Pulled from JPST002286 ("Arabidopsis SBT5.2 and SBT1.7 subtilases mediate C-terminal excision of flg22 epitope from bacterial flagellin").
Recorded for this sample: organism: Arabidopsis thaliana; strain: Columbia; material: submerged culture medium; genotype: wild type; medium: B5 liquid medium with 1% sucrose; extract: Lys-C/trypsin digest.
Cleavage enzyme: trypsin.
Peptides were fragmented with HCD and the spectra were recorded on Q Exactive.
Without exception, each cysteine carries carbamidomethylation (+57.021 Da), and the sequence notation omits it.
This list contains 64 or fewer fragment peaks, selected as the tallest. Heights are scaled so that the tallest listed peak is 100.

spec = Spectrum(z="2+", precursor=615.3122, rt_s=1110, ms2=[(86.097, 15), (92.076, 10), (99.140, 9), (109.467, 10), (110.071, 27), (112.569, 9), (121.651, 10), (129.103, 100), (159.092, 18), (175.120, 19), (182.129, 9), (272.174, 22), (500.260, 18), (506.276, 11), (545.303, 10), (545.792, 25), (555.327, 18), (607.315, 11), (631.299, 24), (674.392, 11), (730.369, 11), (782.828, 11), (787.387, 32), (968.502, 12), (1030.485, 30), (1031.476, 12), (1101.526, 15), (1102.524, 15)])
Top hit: KAGWGVMTSHR
Estimated confidence: 99%
Next best: none close
Modified residues: none
Chemical formula: C53H84N18O14S
Calculated mass: 1228.6135 Da
Precursor error: -3.0 ppm
Intensity explained: 42%
Neutral mass: 1228.610 Da
Order taken from the database: G3-W4, T8-H10
Peak labels: imm(H) (110.071) | imm(W) (159.092) | y1 (175.120) | b2-H2O (182.129) | b5 (500.260) | y5 (631.299) | b7 (730.369) | y7 (787.387) | y9 (1030.485) | y10 (1101.526) | y10 M+1 (1102.524)